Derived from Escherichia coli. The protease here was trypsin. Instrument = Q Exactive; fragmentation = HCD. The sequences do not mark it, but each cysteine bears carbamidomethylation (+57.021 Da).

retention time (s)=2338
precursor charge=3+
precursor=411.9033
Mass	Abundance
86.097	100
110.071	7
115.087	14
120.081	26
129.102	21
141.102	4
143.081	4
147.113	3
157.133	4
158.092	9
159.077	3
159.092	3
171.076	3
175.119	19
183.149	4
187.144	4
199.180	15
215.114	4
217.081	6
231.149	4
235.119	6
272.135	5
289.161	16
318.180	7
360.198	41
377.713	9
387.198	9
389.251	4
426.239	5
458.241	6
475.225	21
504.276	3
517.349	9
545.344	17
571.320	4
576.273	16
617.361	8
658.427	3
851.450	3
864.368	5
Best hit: KVLGFITDAGGR
Reliability: high, 99%
Modifications: none
Chemical formula: C55H92N16O16
Monoisotopic mass: 1232.6877 Da
Explained intensity: 66%
Bonds covered: 6 of 11
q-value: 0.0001
Protein: Phosphoenolpyruvate-protein phosphotransferase (ptsI, P08839)
Residues: 175-186
Taxon: Escherichia coli
Residues the ladder does not order: K1-F5
Annotation:
175.119: y(1)
289.161: y(3)
360.198: y(4)
475.225: y(5)
576.273: y(6)
545.344: b(5)
658.427: b(6)
158.092: y(1)-17
215.114: y(2)-17
272.135: y(3)-17
517.349: a(5)
217.081: int. TD
318.180: int. LGF
86.097: imm. L/I
120.081: imm. F